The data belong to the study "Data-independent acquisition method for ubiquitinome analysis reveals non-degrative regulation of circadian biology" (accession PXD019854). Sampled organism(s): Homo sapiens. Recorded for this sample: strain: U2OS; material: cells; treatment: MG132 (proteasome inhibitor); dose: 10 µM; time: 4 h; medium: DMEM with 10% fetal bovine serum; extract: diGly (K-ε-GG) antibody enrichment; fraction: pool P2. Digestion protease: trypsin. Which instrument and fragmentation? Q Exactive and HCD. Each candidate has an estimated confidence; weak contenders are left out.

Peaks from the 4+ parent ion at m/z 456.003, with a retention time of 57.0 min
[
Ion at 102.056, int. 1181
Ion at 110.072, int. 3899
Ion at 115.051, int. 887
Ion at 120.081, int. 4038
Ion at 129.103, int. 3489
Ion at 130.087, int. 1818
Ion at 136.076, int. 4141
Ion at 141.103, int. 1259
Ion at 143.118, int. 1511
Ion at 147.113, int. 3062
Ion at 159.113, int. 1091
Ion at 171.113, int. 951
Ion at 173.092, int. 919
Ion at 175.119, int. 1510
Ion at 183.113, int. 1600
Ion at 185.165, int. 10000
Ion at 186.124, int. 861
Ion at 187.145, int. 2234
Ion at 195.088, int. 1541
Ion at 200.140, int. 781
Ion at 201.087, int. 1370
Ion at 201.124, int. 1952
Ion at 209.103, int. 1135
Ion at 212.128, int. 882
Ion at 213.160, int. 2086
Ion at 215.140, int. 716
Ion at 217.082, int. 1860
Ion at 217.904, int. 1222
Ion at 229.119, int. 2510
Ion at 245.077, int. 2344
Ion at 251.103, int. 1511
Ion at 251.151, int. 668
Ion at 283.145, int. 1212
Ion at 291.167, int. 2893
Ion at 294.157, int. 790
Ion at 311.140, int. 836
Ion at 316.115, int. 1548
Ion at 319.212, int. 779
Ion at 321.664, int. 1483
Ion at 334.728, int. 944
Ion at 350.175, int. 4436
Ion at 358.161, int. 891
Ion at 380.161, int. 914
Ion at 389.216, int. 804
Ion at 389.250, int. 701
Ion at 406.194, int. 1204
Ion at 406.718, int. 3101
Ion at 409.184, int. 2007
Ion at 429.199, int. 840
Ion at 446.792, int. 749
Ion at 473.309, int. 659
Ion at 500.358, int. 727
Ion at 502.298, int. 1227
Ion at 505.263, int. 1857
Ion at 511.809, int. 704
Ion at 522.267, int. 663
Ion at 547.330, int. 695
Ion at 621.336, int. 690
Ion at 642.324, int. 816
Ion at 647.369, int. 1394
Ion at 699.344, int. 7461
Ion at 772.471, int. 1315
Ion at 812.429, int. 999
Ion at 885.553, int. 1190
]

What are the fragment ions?
y1 +K 147.113; y4 +LNV 473.309; y6 +GK[+114.0429] 772.471; y7 +L 885.553; y8^2 +H 511.809; y9^2 +A 547.330; y11^2 +AE 647.369; b2 +LD 229.119; b3 +E 358.161; b4 +A 429.199; y1-H2O 129.103; y1-NH3 130.087; a2 201.124; immonium E 102.056; immonium H 110.072

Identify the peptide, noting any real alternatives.
LDEAVAEAHLGK[+114.0429]LNVK (99%)

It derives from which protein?
Adenosylhomocysteinase (AHCY, P23526), residues 390 to 405.

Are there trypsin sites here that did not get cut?
Zero.